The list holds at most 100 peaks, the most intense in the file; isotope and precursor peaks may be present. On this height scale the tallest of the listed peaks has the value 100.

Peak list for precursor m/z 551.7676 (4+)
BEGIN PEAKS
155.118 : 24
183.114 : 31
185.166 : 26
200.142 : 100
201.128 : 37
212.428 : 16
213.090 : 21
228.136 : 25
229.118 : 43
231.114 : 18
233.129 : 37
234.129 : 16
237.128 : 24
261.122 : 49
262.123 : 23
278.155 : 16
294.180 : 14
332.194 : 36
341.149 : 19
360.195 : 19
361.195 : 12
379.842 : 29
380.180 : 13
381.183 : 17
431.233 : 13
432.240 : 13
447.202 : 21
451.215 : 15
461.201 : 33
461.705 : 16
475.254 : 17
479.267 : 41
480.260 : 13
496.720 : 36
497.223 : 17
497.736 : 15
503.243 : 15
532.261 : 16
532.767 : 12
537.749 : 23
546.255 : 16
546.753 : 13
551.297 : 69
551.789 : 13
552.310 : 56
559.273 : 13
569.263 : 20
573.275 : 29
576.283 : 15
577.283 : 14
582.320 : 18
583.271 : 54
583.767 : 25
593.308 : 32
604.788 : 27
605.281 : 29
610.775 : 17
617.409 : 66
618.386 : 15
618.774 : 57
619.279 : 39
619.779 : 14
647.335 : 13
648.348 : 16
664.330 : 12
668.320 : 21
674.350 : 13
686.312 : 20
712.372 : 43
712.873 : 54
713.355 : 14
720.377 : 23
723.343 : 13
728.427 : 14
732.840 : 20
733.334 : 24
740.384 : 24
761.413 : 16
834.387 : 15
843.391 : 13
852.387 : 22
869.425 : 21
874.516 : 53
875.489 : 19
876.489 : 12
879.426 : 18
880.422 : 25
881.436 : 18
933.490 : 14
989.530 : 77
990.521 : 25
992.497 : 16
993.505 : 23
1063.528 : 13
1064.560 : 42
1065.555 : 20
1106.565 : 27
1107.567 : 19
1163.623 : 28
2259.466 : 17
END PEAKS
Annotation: 332.194 = y3 +GQK | 479.267 = y4 +F | 593.308 = y5 +N | 740.384 = y6 +F | 869.425 = y7 +E | 686.312 = y17³⁺ | 503.243 = b8²⁺ | 618.774 = b10²⁺ +C[Carbamidomethyl]A | 668.320 = b11²⁺ +V | 732.840 = b12²⁺ +E | 576.283 = y5-NH3 | 723.343 = y6-NH3 | 852.387 = y7-NH3 | 619.279 = b10²⁺ iso1 | 619.779 = b10²⁺ iso2
Top candidate: FPHVLC[Carbamidomethyl]HNC[Carbamidomethyl]AVEFNFGQK [99%]
Calculated monoisotopic mass: 2203.0091 Da
Intensity explained: 16%
Bonds covered: 8 of 17
Source protein: Heterogeneous nuclear ribonucleoprotein U (HNRNPU, Q00839)
Position in protein: 445-462
Protein's organism: Homo sapiens
Measured neutral mass: 2203.041 Da
Specificity: one end was not made by the enzyme

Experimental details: The sample derives from Homo sapiens. enzyme=trypsin. Instrument used: Q Exactive. Fragmentation used: HCD.